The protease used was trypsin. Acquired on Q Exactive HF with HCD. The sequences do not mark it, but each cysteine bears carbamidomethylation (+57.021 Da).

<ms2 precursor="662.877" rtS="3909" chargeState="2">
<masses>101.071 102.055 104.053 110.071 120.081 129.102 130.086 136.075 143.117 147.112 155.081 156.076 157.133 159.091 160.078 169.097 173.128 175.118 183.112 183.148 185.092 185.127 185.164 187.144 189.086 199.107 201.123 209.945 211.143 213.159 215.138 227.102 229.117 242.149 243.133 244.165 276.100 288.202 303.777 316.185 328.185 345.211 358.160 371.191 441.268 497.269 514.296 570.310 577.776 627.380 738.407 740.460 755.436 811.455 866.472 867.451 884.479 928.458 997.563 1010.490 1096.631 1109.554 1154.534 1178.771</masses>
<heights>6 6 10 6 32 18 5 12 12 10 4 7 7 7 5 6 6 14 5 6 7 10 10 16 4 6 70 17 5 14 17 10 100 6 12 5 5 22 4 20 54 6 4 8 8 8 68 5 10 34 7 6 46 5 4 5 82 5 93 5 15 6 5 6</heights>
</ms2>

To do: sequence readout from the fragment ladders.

The neutral mass is 1323.739 Da for the 2+ precursor at m/z 662.877.

y ladder as read from the C-terminus, with water plus a proton (19.018) as the base:
y1 175.118: +156.100 = R
y2 288.202: +113.084 = L/I
y4 514.296: +226.094 = a gap consistent with E + P
y5 627.380: +113.084 = L/I
y6 755.436: +128.056 = Q
y7 884.479: +129.043 = E
y8 997.563: +113.084 = L/I
y9 1096.631: +99.068 = V
Taking the last y ion from MH+ leaves 228.12 = a gap consistent with D + L/I, or E + V

b ladder (N-terminus first), start = proton (1.007):
b2 229.117: +228.110 = a gap consistent with D + L/I, or E + V, or M + P
b3 328.185: +99.068 = V
b4 441.268: +113.083 = L/I
b5 570.310: +129.042 = E
b7 811.455: +241.145 = a gap consistent with L/I + Q

Putting the steps together: [228.110 Da]VLEQL[226.094 Da]LR. This is not a full sequence. Leu and Ile weigh the same, so both are written L.

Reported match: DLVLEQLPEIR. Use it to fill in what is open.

- DL: calculated 228.111, observed 228.110
- PE: calculated 226.095, observed 226.094
The peptide's calculated mass is 1323.740 Da.

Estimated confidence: near certain, 99%
Interpreted peaks:
mz,ion
101.071,immonium Q
102.055,immonium E
175.118,y1+
183.148,internal LP-CO
185.164,internal LV-CO
199.107,internal PE-CO
201.123,a2+
211.143,internal LP
213.159,internal LV
215.138,internal LE-CO
227.102,internal PE
229.117,b2+
242.149,internal QL
243.133,internal LE
288.202,y2+
328.185,b3+
371.191,internal LEQ
441.268,b4+
497.269,y4-NH3+
514.296,y4+
570.310,b5+
627.380,y5+
738.407,y6-NH3+
755.436,y6+
811.455,b7+
866.472,y7-H2O+
867.451,y7-NH3+
884.479,y7+
997.563,y8+
1096.631,y9+